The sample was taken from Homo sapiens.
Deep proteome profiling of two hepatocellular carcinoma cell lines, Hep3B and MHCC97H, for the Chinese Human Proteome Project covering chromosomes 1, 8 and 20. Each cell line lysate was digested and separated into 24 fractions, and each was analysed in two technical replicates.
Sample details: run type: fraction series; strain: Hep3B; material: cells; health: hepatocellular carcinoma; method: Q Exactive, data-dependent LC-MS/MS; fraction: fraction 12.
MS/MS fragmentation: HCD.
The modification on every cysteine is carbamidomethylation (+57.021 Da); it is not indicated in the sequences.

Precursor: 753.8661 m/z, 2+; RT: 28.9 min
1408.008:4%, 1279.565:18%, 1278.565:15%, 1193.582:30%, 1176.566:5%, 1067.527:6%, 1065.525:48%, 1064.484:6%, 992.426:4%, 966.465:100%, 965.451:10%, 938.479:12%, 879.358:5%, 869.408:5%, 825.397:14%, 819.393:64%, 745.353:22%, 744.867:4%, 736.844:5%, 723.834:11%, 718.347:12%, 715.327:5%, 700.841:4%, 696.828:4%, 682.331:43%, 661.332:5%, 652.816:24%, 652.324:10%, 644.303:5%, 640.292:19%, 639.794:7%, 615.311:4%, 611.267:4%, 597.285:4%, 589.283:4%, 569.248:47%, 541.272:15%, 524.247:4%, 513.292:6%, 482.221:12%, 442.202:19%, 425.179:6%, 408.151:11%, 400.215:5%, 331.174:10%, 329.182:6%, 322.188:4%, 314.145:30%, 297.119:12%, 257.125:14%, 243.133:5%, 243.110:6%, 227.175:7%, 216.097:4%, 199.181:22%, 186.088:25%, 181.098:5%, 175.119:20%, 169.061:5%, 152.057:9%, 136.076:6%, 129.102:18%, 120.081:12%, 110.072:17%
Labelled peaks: imm(H) (110.072); imm(F) (120.081); b2-NH3 (169.061); y1 (175.119); b2 (186.088); int. NQ (243.110); int. QQ (257.125); b3-NH3 (297.119); b3 (314.145); y2 (322.188); b4-NH3 (425.179); b4 (442.202); y3 (482.221); b5-NH3 (524.247); b5 (541.272); y4 (569.248); y10-H2O^2 (652.324); y10-NH3^2 (652.816); y10^2 (661.332); y5 (682.331); y11^2 (718.347); precursor-H2O^2 (744.867); precursor-NH3^2 (745.353); y6 (819.393); b7 (825.397); b8 (938.479); y7 (966.465); y8 (1065.525); y9-NH3 (1176.566); y9 (1193.582)
Rank 1: ANQQVFHISCFR
Est. probability: 99%
Modifications: only the fixed ones
Calculated monoisotopic mass: 1505.7198 Da
Matched intensity: 71%
From protein: LIM domain and actin-binding protein 1 (LIMA1, Q9UHB6)
Neutral mass: 1505.718 Da
Order taken from the database: none